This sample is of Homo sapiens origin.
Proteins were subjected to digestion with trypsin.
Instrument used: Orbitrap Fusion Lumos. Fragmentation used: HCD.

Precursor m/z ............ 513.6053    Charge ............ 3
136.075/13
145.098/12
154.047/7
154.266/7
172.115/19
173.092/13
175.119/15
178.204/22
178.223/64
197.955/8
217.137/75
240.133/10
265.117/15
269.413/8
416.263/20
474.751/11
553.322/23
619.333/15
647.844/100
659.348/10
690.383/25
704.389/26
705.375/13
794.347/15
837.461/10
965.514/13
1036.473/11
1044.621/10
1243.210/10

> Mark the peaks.
y_9 2+ (647.844), a_2 (217.137), y_10 2+ (704.389), y_5 (690.383), y_4 (553.322), y_3 (416.263), y_1 (175.119), y_7 (965.514), y_7-NH3 2+ (474.751), y_6 (837.461)

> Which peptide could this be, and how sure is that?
{"MISK(gg)QFHHQLR": 0.99}

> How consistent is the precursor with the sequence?
m/z calculated: 513.6051. Resulting error: +0.3 ppm.

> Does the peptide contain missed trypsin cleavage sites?
None.

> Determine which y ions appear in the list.
y1, y3, y4, y5, y6, y7, y9 and y10.

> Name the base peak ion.
The identity of the m/z 647.844 peak is y_9 2+: the last 9 residues (SKQFHHQLR), charge 2+.